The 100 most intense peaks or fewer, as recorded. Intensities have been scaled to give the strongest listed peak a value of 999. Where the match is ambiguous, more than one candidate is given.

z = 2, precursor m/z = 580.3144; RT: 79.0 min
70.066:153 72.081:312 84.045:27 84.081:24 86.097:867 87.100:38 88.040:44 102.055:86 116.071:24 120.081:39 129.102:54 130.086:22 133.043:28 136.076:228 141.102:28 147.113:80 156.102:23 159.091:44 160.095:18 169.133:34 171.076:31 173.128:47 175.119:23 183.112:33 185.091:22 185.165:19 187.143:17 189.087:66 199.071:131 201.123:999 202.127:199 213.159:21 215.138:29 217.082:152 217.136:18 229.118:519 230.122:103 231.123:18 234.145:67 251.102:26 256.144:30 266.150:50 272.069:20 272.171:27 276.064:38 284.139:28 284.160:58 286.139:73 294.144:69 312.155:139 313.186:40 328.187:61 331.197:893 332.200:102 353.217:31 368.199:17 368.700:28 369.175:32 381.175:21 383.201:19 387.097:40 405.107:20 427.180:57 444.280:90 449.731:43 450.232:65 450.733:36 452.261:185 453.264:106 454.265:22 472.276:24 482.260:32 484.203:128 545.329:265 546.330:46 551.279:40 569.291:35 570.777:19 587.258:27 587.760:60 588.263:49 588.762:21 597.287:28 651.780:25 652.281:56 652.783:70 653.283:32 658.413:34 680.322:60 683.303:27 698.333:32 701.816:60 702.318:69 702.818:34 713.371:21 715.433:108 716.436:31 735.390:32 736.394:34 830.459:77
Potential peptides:
  ESIDGITIPSK, probability 99%
Modifications: none
Theoretical neutral mass: 1158.6132 Da
Bond coverage: 9 of 10
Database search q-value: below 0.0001
From protein: isoleucine--tRNA ligase (CNAG_00238, J9VDL3)
Measured neutral mass: 1158.614 Da
Order taken from the database: E1-S2
Peaks accounted for: 70.07 (immonium P), 84.05 (immonium E-H2O), 84.08 (immonium K-NH3), 86.10 (immonium L/I), 87.10 (immonium L/I isotope), 88.04 (immonium D), 102.06 (a1), 129.10 (y1-H2O), 130.09 (y1-NH3), 147.11 (y1), 173.13 (internal-SI-CO), 183.11 (internal-SI-H2O), 185.09 (internal-PS), 187.14 (internal-IT-CO), 189.09 (a2), 199.07 (b2-H2O), 201.12 (internal-SI), 202.13 (internal-SI isotope), 215.14 (internal-IT), 217.08 (b2), 229.12 (internal-ID), 230.12 (internal-ID isotope), 231.12 (internal-ID 2nd isotope), 234.15 (y2), 286.14 (internal-IDG), 312.16 (b3-H2O), 313.19 (y3-H2O), 331.20 (y3), 332.20 (y3 isotope), 427.18 (b4-H2O), 444.28 (y4), 472.28 (y9++), 484.20 (b5-H2O), 545.33 (y5), 546.33 (y5 isotope), 597.29 (b6-H2O), 658.41 (y6), 698.33 (b7-H2O), 715.43 (y7), 716.44 (y7 isotope), 830.46 (y8)

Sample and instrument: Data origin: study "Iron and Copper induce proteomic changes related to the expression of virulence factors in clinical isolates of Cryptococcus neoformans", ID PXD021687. Sample source (organism): Cryptococcus neoformans VNI. Conditions of this sample: strain: clinical isolate 2807 (VNI); material: cytoplasmic protein extract of yeast cells; medium: minimal medium. Enzyme used for proteolysis: trypsin. Tandem mass spectra were obtained on Q Exactive HF.